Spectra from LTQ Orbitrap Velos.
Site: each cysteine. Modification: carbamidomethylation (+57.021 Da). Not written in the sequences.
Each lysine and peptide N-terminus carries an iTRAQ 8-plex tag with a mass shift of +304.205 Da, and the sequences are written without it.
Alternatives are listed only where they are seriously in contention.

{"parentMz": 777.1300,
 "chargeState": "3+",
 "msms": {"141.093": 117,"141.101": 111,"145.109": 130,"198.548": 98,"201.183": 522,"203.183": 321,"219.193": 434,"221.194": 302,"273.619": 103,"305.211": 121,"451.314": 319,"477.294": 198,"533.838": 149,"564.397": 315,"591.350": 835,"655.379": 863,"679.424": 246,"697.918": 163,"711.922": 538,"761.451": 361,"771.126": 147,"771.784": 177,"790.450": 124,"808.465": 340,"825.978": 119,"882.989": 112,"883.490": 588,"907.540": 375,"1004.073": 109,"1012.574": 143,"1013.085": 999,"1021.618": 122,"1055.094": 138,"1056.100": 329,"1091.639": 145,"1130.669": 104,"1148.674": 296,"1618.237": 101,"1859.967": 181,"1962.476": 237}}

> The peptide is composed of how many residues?
12 residues in total.

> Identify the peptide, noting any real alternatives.
SEKIDQIVEDLK [confident]

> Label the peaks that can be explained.
b6++ 655.379
b5++ 591.350
b10++ 883.490
b7++ 711.922
y5 907.540
b8++ 761.451
y4 808.465
y1 451.314
y2 564.397
y7 1148.674
y3 679.424
b3++ 477.294
b4++ 533.838
p-H2O+++ 771.126
y4-H2O 790.450
tag ion 305.211
b9++ 825.978
y7-H2O 1130.669

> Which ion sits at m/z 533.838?
The signal at m/z 533.838 corresponds to b4++, namely the first 4 residues (SEKI), charge 2+.

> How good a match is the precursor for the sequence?
The calculated m/z is 777.1296, so the error is +0.6 ppm.